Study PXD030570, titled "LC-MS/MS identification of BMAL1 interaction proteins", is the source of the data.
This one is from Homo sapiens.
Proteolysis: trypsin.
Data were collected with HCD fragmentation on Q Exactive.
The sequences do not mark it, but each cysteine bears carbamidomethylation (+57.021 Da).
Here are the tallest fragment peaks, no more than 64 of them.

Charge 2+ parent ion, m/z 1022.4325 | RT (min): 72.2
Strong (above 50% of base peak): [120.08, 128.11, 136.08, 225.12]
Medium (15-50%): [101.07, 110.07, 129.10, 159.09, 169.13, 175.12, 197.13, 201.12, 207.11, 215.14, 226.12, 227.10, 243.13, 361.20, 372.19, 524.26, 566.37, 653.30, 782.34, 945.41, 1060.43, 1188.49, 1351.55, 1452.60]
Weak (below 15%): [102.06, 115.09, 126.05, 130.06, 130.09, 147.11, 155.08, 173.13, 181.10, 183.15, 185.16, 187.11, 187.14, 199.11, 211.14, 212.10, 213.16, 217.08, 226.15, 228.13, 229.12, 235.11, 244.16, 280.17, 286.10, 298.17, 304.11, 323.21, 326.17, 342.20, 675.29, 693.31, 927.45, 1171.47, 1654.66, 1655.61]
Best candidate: [Acetyl]-LSFSDTYQDYEEYWR
Reliability: very likely, 85%
Lower-ranked matches: none of these (long shot, 15%)
Elemental formula: C94H122N20O32; Error: -1.4 ppm; Cleavages seen: 12 of 14; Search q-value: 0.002; Organism: Homo sapiens; Measured neutral mass: 2042.850 Da; Residues whose order the peaks leave open: L1-S2, S4-D5
Assignments: 101.07 -> immonium Q | 102.06 -> immonium E | 120.08 -> immonium F | 128.11 -> a1 | 136.08 -> immonium Y | 159.09 -> immonium W | 175.12 -> y1 | 207.11 -> int(SF-CO) | 215.14 -> a2 | 217.08 -> int(DT) | 225.12 -> b2-H2O | 235.11 -> int(SF) | 243.13 -> b2 | 286.10 -> int(SDT-H2O) | 304.11 -> int(SDT) | 361.20 -> y2 | 372.19 -> b3-H2O | 524.26 -> y3 | 653.30 -> y4 | 675.29 -> b6-H2O | 693.31 -> b6 | 782.34 -> y5 | 945.41 -> y6 | 1060.43 -> y7 | 1171.47 -> y8-NH3 | 1188.49 -> y8 | 1351.55 -> y9 | 1452.60 -> y10 | 1654.66 -> y12